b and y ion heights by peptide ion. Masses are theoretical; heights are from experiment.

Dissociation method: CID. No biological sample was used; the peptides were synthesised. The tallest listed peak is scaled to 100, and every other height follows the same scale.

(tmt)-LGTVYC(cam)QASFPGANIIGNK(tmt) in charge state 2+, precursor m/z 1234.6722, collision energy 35
(376.276,4.0%) (y1),
(400.276,1.0%) (b2),
(490.319,2.0%) (y2),
(501.323,7.0%) (b3),
(547.340,19.0%) (y3),
(556.835,2.0%) (y9++),
(600.392,10.0%) (b4),
(660.424,12.0%) (y4),
(763.455,11.0%) (b5),
(773.508,6.0%) (y5),
(887.551,8.0%) (y6),
(923.486,6.0%) (b6),
(958.588,4.0%) (y7),
(1015.610,4.0%) (y8),
(1051.544,13.0%) (b7),
(1112.662,100.0%) (y9),
(1122.582,22.0%) (b8),
(1209.614,24.0%) (b9),
(1259.731,17.0%) (y10),
(1346.763,21.0%) (y11),
(1356.682,37.0%) (b10),
(1417.800,12.0%) (y12),
(1510.756,1.0%) (b12),
(1545.859,5.0%) (y13),
(1581.793,7.0%) (b13),
(1695.836,5.0%) (b14),
(1705.889,10.0%) (y14),
(1808.920,8.0%) (b15),
(1868.953,10.0%) (y15),
(1922.004,13.0%) (b16),
(1968.021,3.0%) (y16),
(1979.026,2.0%) (b17)

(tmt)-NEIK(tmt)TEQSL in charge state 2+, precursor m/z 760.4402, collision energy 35
(344.213,10.0%) (b1),
(472.302,21.0%) (b4++),
(473.256,35.0%) (b2),
(522.826,14.0%) (b5++),
(586.340,18.0%) (b3),
(587.348,100.0%) (b6++),
(588.837,3.0%) (y8++),
(651.377,80.0%) (b7++),
(694.893,47.0%) (b8++),
(934.541,25.0%) (y6),
(943.598,7.0%) (b4),
(1044.645,2.0%) (b5),
(1047.625,27.0%) (y7),
(1173.688,7.0%) (b6),
(1176.667,10.0%) (y8)

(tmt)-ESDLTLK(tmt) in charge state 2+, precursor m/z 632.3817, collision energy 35
(359.213,17.0%) (b1),
(376.276,25.0%) (y1),
(446.245,6.0%) (b2),
(489.360,20.0%) (y2),
(561.272,100.0%) (b3),
(590.407,20.0%) (y3),
(674.356,13.0%) (b4),
(703.492,82.0%) (y4),
(775.404,21.0%) (b5),
(818.518,9.0%) (y5),
(888.488,14.0%) (b6),
(905.551,24.0%) (y6)

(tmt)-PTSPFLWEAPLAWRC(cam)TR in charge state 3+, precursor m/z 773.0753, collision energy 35
(276.167,1.4%) (y2),
(296.653,1.4%) (y4++),
(389.693,2.8%) (y5++),
(425.211,1.4%) (y6++),
(428.271,6.9%) (b2),
(436.197,6.9%) (y3),
(515.303,16.7%) (b3),
(530.279,16.7%) (y8++),
(565.798,100.0%) (y9++),
(592.298,2.8%) (y4),
(612.355,1.4%) (b4),
(630.319,6.9%) (y10++),
(723.359,15.3%) (y11++),
(759.424,43.1%) (b5),
(849.415,2.8%) (y6),
(853.435,2.8%) (y13++),
(872.508,70.8%) (b6),
(901.962,50.0%) (y14++),
(941.514,8.3%) (b14++),
(945.478,27.8%) (y15++),
(962.499,4.2%) (y7),
(996.001,12.5%) (y16++),
(1021.530,4.2%) (b15++),
(1058.587,27.8%) (b7),
(1059.552,22.2%) (y8),
(1072.053,25.0%) (b16++),
(1130.589,6.9%) (y9),
(1187.630,45.8%) (b8),
(1258.667,12.5%) (b9),
(1259.631,9.7%) (y10)

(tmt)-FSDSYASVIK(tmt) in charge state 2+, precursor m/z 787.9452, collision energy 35
(376.276,38.0%) (y1),
(377.239,16.0%) (b1),
(464.271,7.0%) (b2),
(489.360,31.0%) (y2),
(556.313,4.0%) (y8++),
(579.298,100.0%) (b3),
(588.428,11.0%) (y3),
(666.330,13.0%) (b4),
(675.460,28.0%) (y4),
(746.497,21.0%) (y5),
(829.393,16.0%) (b5),
(900.430,19.0%) (b6),
(909.561,11.0%) (y6),
(987.462,15.0%) (b7),
(996.593,86.0%) (y7),
(1086.531,17.0%) (b8),
(1111.620,8.0%) (y8),
(1198.652,22.0%) (y9),
(1199.615,34.0%) (b9)

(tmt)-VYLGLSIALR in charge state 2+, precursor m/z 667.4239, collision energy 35
(288.203,3.0%) (y2),
(329.239,39.0%) (b1),
(359.240,6.0%) (y3),
(472.324,6.0%) (y4),
(492.302,37.0%) (b2),
(503.308,1.0%) (y9++),
(559.356,13.0%) (y5),
(605.386,42.0%) (b3),
(662.407,1.0%) (b4),
(672.440,4.0%) (y6),
(729.462,51.0%) (y7),
(775.492,21.0%) (b5),
(842.546,38.0%) (y8),
(862.524,45.0%) (b6),
(975.608,20.0%) (b7),
(1005.609,100.0%) (y9),
(1046.645,32.0%) (b8),
(1159.729,23.0%) (b9)